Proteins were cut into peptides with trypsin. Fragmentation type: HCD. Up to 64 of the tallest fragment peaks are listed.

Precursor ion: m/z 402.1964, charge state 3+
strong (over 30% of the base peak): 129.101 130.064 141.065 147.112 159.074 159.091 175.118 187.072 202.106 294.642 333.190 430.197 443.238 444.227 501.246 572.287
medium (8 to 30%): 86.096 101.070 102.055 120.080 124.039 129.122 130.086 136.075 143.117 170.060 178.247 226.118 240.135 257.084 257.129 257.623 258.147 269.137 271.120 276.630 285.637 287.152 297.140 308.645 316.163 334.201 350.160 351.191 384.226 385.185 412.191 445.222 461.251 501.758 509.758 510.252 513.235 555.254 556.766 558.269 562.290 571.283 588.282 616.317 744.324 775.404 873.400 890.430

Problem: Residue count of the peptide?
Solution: 9 residues long.

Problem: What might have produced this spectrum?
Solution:
  GEKDWQQWK: high, 99%

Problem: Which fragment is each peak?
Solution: 147.112 = y1 | 333.190 = y2 | 461.251 = y3 | 890.430 = y6 | 509.758 = y7(2+) | 187.072 = b2 | 430.197 = b4 | 308.645 = b5(2+) | 744.324 = b6 | 129.101 = y1-18 | 130.086 = y1-17 | 316.163 = y2-17 | 443.238 = y3-18 | 444.227 = y3-17 | 572.287 = y4-17 | 873.400 = y6-17 | 501.246 = y7-17(2+) | 412.191 = b4-18 | 159.074 = a2 | 558.269 = int KDWQ | 101.070 = imm Q | 102.055 = imm E | 159.091 = imm W

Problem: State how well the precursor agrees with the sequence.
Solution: The m/z calculates to 402.1964, so the error is +0.1 ppm.

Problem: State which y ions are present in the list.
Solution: y1, y2, y3, y6 and y7.

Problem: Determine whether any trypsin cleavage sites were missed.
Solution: The sequence shows 1: after K3.

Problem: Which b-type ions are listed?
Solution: b2, b4, b5 and b6.